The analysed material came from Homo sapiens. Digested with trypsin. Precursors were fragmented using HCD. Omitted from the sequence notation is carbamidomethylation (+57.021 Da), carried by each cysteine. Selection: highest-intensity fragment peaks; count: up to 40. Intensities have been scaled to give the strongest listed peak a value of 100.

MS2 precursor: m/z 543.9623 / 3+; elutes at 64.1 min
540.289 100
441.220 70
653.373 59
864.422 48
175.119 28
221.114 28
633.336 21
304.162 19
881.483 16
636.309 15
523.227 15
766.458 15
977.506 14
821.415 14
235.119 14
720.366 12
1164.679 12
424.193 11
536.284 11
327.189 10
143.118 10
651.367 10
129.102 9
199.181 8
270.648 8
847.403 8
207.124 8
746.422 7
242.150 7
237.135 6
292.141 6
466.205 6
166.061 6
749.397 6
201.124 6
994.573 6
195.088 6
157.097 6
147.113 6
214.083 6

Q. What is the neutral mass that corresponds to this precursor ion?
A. 1628.865 Da; that is (m/z − 1.00728) times 3.

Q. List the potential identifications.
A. (+43.01)-TSPHGILDILVHER [99%]

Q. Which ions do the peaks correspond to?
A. y1 at 175.119, HG internal at 195.088, PH-CO internal at 207.124, b2-H2O at 214.083, y3²⁺ at 221.114, PH internal at 235.119, VH internal at 237.135, y4²⁺ at 270.648, PHG internal at 292.141, y2 at 304.162, y5²⁺ at 327.189, y3-NH3 at 424.193, y3 at 441.220, b4 at 466.205, b5 at 523.227, y4 at 540.289, PHGILD internal at 633.336, b6 at 636.309, y11²⁺ at 651.367, y5 at 653.373, b7 at 749.397, y6 at 766.458, b8 at 864.422, y7 at 881.483, b9 at 977.506, y8 at 994.573, y10 at 1164.679